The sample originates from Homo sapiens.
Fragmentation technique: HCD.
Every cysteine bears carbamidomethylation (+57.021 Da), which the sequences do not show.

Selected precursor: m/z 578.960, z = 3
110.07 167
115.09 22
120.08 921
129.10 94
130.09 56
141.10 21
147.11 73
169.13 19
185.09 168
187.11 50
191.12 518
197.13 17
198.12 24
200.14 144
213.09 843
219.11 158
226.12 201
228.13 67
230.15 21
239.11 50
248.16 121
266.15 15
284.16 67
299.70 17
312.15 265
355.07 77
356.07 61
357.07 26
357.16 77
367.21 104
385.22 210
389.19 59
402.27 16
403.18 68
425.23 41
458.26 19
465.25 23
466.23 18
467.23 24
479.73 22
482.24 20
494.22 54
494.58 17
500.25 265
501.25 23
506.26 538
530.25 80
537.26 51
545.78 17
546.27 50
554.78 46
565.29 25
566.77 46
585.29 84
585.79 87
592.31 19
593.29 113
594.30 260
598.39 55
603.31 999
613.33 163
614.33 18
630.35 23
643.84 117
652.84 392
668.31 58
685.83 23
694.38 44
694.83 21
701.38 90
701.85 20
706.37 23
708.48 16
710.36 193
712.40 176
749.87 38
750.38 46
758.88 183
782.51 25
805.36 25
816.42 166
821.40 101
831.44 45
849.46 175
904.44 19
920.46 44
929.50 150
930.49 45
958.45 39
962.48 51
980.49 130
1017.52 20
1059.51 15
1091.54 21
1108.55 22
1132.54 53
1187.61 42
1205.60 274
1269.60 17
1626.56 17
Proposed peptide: FAPDVPQMHVIDHTK
Match confidence: 0.99
Modifications: none
Elemental formula: C78H119N21O22S
Explained intensity: 76%
Cleavages seen: 12 of 14
Precursor neutral mass: 1733.858 Da
Residues whose order the peaks leave open: F1-A2, I11-D12
Matched peaks:
ion	m/z
Imm-H	110.07
Imm-F	120.08
y1-H2O	129.10
y1-NH3	130.09
y1	147.11
int VP-CO	169.13
int PD-CO	185.09
a2	191.12
int VP	197.13
int PQ-CO	198.12
int PD	213.09
b2	219.11
int PQ	226.12
y2-H2O	230.15
int HT	239.11
y2	248.16
int PDV	312.15
int PQM	357.16
y3-H2O	367.21
y3	385.22
y7^2+	425.23
int HVID	465.25
int IDHT	467.23
y4-H2O	482.24
y13^3+	506.26
int PDVPQ	537.26
y9-H2O^2+	545.78
y9-NH3^2+	546.27
y9^2+	554.78
int PQMHV	593.29
y10-H2O^2+	594.30
y10^2+	603.31
y5	613.33
y11-H2O^2+	643.84
y11^2+	652.84
int PDVPQM	668.31
y6-H2O	694.38
int PQMHVI	706.37
y12^2+	710.36
y6	712.40
y13-H2O^2+	749.87
y13-H2O^2+ iso1	750.38
y13^2+	758.88
y7-H2O	831.44
y7	849.46
y8	980.49
y9	1108.55
y10	1205.60